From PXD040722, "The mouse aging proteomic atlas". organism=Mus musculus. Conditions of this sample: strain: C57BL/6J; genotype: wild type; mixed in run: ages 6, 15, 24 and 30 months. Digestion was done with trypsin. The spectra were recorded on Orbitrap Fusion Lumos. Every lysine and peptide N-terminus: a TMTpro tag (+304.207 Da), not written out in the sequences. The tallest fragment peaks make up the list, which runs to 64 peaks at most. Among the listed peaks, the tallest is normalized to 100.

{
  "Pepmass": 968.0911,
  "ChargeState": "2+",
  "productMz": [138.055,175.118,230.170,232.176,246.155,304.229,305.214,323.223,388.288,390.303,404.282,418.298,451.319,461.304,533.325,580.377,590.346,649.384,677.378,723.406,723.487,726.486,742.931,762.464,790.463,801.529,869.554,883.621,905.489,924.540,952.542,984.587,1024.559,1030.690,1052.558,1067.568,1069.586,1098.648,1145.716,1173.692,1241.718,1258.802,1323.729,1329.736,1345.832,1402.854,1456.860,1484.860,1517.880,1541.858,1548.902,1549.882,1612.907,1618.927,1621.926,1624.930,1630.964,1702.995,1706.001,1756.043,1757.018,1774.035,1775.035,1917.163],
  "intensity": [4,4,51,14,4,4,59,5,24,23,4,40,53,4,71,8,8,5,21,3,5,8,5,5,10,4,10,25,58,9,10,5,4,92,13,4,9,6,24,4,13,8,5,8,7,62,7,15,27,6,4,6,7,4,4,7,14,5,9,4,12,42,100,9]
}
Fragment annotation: 451.319 (y1); 883.621 (y2); 1030.690 (y3); 1145.716 (y4); 1258.802 (y5); 1345.832 (y6); 1402.854 (y7); 1517.880 (y8); 418.298 (b1); 533.325 (b2); 590.346 (b3); 677.378 (b4); 790.463 (b5); 905.489 (b6); 1052.558 (b7); 1484.860 (b8); 742.931 (b8^2); 390.303 (a1); 649.384 (a4); 762.464 (a5); 1024.559 (a7); 1456.860 (a8); 580.377 (internal-FK); 305.214 (tag ion)
Call: IDGSLDFKK - 99%
Calculated mass: 1934.1658 Da; Error: +0.9 ppm; Matched intensity: 59%; Bonds covered: 8 of 8; Protein: Fibrinogen gamma chain (Fgg, Q8VCM7); Taxon: Mus musculus